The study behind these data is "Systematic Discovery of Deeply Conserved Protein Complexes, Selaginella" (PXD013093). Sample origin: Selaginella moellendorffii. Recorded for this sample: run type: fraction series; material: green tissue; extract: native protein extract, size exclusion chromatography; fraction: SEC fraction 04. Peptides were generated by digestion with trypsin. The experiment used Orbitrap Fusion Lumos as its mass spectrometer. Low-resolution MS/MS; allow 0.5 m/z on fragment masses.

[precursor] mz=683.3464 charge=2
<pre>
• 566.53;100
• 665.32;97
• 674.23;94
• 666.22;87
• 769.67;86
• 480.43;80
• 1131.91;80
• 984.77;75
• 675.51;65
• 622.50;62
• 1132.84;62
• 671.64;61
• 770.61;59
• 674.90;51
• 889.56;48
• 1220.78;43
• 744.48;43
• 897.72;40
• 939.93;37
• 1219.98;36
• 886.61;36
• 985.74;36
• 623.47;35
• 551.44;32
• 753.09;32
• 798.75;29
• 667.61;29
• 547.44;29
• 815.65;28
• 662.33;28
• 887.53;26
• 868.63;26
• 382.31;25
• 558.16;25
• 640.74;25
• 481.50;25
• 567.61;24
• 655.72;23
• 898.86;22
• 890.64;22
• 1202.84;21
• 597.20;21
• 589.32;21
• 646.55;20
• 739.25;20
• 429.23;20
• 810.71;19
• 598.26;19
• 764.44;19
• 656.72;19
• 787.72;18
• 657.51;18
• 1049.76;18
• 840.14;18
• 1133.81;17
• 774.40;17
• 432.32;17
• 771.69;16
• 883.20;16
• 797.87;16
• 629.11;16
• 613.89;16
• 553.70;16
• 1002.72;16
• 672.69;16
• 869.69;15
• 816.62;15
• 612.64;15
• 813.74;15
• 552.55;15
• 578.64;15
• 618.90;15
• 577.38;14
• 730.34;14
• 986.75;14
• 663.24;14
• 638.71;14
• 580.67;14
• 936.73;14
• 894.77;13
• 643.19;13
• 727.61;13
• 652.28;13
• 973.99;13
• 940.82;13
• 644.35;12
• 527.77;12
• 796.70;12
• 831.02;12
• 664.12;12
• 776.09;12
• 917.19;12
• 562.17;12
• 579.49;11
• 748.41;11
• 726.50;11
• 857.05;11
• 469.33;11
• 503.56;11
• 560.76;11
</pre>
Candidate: SFFSQFAASFVK, probability 99%
Modifications: none; Chemical formula: C67H92N14O17; Theoretical neutral mass: 1364.6765 Da; Precursor mass error: +1.3 ppm; Bonds covered: 7 of 11; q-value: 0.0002; Observed mass: 1364.678 Da; Residues the ladder does not order: S1-F2, S9-K12
Ion assignments: 480.43 y4, 551.44 y5, 622.50 y6, 769.67 y7, 897.72 y8, 984.77 y9, 1131.91 y10, 566.53 y10 2+, 382.31 b3, 469.33 b4, 744.48 b6, 815.65 b7, 886.61 b8, 726.50 b6-H2O, 868.63 b8-H2O, 1202.84 b11-NH3, 674.23 prec-H2O 2+, 481.50 y4 iso1, 552.55 y5 iso1, 816.62 b7 iso1, 869.69 b8-H2O iso1, 898.86 y8 iso1, 985.74 y9 iso1, 1132.84 y10 iso1